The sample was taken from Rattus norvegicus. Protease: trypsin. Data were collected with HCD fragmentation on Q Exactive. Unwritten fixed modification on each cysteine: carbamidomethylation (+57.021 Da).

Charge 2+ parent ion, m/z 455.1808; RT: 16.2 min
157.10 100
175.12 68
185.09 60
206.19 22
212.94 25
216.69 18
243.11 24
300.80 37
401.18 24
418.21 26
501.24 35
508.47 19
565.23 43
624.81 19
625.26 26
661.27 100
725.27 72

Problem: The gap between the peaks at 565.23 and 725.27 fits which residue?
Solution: Delta = 160.04; match: cysteine (C) with carbamidomethylation (residue mass 160.03).

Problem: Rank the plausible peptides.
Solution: SPCM[Oxidation]QDR - 0.99

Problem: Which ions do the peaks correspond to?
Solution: y1 = 175.12; y3 = 418.21; y4 = 565.23; y5 = 725.27; b2 = 185.09; y3-NH3 = 401.18; y4-CH4SO = 501.24; y5-CH4SO = 661.27; a2 = 157.10